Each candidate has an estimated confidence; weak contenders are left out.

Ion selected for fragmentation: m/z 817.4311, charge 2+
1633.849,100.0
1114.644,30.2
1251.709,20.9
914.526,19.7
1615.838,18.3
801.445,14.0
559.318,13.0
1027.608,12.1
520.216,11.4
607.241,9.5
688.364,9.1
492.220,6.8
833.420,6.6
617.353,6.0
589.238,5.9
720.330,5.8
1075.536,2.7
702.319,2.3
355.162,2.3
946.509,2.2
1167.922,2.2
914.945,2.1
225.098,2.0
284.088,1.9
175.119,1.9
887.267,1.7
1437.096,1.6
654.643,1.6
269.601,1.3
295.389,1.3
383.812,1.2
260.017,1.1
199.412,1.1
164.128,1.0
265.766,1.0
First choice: EN[Ammonia-loss]GVHSLIIEPVTSR [0.70] or something else [0.30]
Precursor neutral mass: 1632.848 Da
Peak identities:
ion	m/z
y1	175.119
int. HS	225.098
b3	284.088
a5	492.220
b5	520.216
y5	559.318
b6-H2O	589.238
b6	607.241
y11-H2O++	617.353
y6	688.364
b7-H2O	702.319
b7	720.330
y7	801.445
b8	833.420
y8	914.526
b9	946.509
y9	1027.608
b10	1075.536
y10	1114.644
y11	1251.709
parent	1633.849

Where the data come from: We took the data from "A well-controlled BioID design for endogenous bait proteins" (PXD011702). Source species: Homo sapiens. Sample details: strain: HCT116; material: cells; treatment: doxorubicin and biotin; dose: doxorubicin 1 µM; biotin 50 µM; time: 24 h; medium: McCoy's 5A with dialyzed FBS; extract: streptavidin enrichment of biotinylated proteins. The peptides result from digestion with trypsin. The spectra were recorded on Q Exactive. Fragments with a clear isotope pattern were recalculated as singly charged ions.